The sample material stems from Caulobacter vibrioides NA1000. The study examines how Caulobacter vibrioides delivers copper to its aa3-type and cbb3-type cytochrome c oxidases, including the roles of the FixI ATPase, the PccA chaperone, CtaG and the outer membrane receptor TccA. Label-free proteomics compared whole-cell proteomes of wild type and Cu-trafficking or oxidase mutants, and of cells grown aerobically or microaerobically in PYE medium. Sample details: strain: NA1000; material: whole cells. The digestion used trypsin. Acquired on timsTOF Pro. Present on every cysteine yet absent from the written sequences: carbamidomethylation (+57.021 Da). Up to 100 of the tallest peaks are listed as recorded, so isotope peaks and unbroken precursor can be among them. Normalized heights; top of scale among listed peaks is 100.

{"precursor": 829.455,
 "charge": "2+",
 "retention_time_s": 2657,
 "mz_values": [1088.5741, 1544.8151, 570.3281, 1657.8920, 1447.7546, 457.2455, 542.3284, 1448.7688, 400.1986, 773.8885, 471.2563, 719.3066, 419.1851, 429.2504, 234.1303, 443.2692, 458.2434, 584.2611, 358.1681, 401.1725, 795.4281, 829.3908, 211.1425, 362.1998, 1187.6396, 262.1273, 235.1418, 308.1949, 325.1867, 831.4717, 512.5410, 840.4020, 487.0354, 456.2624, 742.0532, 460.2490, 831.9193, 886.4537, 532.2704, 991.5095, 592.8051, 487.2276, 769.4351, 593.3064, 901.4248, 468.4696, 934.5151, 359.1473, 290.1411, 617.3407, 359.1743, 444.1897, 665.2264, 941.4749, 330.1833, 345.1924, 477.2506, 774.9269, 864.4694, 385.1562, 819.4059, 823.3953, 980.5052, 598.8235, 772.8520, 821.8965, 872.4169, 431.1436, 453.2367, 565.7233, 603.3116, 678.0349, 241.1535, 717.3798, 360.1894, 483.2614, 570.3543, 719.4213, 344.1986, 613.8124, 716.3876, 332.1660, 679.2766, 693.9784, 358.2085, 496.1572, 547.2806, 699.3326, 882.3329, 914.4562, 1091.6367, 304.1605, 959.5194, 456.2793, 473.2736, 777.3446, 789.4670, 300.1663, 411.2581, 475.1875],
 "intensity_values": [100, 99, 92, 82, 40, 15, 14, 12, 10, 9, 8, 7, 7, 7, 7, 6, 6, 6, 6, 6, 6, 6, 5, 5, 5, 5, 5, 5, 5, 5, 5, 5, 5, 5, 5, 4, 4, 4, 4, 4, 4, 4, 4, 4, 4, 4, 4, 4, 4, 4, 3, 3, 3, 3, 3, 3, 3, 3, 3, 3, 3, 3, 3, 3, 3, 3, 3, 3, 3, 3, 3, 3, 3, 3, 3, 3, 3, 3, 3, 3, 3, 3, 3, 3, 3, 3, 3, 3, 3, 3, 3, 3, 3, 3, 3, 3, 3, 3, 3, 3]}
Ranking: {"LPPYVPGAFIAIEDR": 0.99}
Molecular formula: C79H120N18O21
Monoisotopic mass: 1656.8875 Da
Matched intensity: 64%
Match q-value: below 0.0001
Taxon: Caulobacter vibrioides
Observed mass: 1656.895 Da
Residues whose order the peaks leave open: D14-R15
Fragment assignments: 1088.5741 is y10; 1544.8151 is y14; 570.3281 is b5; 1657.8920 is precursor; 1447.7546 is y13; 457.2455 is internal PPYV; 542.3284 is a5; 1448.7688 is y13 13C; 471.2563 is b4; 419.1851 is y3; 401.1725 is y3-18; 795.4281 is b8; 211.1425 is b2; 1187.6396 is y11; 308.1949 is b3; 325.1867 is internal VPGA; 532.2704 is y4; 991.5095 is y9; 934.5151 is y8; 290.1411 is y2; 603.3116 is y5; 360.1894 is internal PYV; 716.3876 is y6